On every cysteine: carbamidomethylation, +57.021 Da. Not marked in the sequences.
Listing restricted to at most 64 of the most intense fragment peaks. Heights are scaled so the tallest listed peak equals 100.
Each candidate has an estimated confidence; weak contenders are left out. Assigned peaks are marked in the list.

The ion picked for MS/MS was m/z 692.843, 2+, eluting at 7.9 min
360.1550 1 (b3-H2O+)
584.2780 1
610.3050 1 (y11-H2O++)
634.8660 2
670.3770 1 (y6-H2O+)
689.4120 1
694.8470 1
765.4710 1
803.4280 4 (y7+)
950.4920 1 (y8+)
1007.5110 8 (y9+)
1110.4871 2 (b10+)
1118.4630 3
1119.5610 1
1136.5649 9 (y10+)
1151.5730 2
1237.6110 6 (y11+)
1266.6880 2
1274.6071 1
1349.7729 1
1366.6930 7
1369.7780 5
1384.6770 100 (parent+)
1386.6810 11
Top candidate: FTEGFDIENGKK
Confidence: firm
PTMs: none; Calculated mass: 1383.6670 Da; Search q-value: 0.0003; Source protein: Glycerophosphodiester phosphodiesterase, periplasmic (glpQ, P09394); Location: 117-128; Organism: Escherichia coli; Precursor neutral mass: 1383.671 Da; Order not shown by the fragments: D6-G10

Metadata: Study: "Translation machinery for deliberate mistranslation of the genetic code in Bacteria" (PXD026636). Taxon: Escherichia coli. The sample: material: affinity-purified GFP-mCherry reporter protein; extract: trypsin and chymotrypsin digest. Protease for the digest: trypsin. MS instrument: timsTOF Pro.